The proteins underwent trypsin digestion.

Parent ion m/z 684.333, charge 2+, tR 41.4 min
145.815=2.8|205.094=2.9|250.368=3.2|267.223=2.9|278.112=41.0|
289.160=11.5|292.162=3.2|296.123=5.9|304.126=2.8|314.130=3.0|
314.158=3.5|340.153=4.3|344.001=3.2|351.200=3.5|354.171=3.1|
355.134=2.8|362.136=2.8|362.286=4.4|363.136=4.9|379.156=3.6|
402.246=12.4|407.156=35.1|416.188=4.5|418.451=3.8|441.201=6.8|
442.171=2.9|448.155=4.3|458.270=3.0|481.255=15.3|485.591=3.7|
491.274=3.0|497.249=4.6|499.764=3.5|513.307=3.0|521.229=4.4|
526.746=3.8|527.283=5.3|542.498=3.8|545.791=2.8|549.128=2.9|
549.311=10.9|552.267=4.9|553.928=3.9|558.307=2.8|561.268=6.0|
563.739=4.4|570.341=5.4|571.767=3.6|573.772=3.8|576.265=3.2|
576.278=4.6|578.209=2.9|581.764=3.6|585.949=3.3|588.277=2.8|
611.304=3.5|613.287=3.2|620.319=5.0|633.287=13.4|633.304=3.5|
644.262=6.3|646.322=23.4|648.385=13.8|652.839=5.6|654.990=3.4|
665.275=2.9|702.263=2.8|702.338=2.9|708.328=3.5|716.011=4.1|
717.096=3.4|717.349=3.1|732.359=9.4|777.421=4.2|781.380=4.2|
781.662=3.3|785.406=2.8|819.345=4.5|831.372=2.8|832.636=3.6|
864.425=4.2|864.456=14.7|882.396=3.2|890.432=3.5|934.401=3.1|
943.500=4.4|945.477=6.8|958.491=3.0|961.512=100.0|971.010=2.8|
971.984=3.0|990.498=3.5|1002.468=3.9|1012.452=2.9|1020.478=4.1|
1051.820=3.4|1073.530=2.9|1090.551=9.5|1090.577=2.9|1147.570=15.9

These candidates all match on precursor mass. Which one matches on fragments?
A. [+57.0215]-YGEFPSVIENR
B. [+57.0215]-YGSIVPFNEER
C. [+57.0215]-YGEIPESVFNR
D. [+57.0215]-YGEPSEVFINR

Best fit: D

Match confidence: probable, 90%
Ion assignments:
278.11 b2
289.16 y2
379.16 a3
402.25 y3
407.16 b3
481.26 y8^2+
549.31 y4
648.39 y5
702.26 b6-H2O
777.42 y6
819.35 b7
864.46 y7
943.50 y8-H2O
961.51 y8
1073.53 y9-NH3
1090.55 y9
1147.57 y10